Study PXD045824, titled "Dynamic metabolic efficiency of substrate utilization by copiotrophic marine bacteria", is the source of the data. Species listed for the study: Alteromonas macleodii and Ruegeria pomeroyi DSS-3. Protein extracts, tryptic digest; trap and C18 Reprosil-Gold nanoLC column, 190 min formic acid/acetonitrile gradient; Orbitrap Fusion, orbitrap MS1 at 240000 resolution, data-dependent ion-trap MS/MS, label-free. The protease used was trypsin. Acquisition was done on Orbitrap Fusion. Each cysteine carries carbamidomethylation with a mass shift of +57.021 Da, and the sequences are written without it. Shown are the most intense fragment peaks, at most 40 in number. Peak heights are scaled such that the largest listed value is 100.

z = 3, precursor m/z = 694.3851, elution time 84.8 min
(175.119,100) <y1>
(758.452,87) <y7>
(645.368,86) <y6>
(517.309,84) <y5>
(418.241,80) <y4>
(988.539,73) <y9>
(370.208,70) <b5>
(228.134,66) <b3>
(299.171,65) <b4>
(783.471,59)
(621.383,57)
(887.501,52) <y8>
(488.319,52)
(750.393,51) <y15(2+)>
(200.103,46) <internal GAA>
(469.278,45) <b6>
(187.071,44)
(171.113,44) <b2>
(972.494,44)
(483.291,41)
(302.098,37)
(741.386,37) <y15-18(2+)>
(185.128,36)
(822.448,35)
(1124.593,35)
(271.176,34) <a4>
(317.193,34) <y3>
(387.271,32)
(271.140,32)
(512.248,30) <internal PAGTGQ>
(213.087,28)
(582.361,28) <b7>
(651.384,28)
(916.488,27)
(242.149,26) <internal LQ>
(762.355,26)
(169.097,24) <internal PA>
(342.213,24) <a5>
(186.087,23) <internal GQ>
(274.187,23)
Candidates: {"AVGAAVLPAGTGQTELQVTAAR": 0.99}
Modifications: none; Explained intensity: 66%; Cleavages seen: 14 of 21; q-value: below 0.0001; Protein: Phenylacetate-CoA ligase, putative (SPO3289, Q5LNC3); Protein positions: 145-166; Neutral mass: 2080.133 Da; Order not shown by the fragments: A1-V2, P8-Q13